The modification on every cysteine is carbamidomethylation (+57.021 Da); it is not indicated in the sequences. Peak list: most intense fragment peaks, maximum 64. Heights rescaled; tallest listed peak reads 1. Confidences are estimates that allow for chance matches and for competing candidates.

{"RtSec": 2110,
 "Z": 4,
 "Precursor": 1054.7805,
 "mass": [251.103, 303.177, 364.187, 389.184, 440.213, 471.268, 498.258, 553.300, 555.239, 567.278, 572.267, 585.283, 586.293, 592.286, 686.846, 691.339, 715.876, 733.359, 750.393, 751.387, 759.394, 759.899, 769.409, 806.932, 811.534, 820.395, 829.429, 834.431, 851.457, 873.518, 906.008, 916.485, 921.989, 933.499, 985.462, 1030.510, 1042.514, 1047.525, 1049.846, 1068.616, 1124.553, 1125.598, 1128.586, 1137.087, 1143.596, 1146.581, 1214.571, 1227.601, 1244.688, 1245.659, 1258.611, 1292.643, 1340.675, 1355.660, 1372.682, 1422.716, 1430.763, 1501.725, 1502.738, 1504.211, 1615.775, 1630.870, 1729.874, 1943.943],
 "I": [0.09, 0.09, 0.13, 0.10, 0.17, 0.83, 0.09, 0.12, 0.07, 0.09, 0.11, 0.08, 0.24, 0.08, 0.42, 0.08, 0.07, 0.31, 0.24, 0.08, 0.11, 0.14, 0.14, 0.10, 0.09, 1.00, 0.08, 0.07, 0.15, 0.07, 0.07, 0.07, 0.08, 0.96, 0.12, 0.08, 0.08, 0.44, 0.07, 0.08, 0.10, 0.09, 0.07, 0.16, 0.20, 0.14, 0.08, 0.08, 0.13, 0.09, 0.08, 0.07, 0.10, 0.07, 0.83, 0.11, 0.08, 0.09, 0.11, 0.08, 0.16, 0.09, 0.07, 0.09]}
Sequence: SYLLDKNVPLTGESLASADANISQLNEPEVNISFDPAGAR
Probability: 0.99
Other contenders: -
Molecular formula: C183H291N49O65
Calculated mass: 4215.0972 Da
Intensity explained: 76%
Bond coverage: 20 of 39
What each peak is: 820.395 (y8) | 933.499 (b8) | 471.268 (y5) | 1372.682 (y13) | 1047.525 (y10) | 686.846 (y13^2+) | 733.359 (y7) | 586.293 (y6) | 750.393 (b14-H2O^2+) | 440.213 (internal-PEVN) | 1137.087 (b22^2+) | 1615.775 (y15) | 851.457 (b16^2+) | 1146.581 (y11) | 759.899 (b14^2+ 13C) | 364.187 (b3) | 1244.688 (b11) | 553.300 (internal-PEVNI) | 1502.738 (y14 13C) | 1422.716 (b27^2+) | 759.394 (b14^2+) | 806.932 (b15-H2O^2+) | 1501.725 (y14) | 251.103 (b2) | 1943.943 (y18) | 303.177 (y3) | 1630.870 (b15) | 498.258 (internal-PLTGE) | 1430.763 (b13) | 921.989 (b18-NH3^2+) | 1258.611 (y12-NH3) | 1128.586 (y11-H2O) | 834.431 (b7) | 916.485 (b8-NH3) | 715.876 (b13^2+) | 1355.660 (y13-NH3)

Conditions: In terms of species, the sample is from Myxococcus xanthus DK 1622. Cleaved with trypsin. Spectra from Orbitrap Exploris 480, fragmentation method HCD.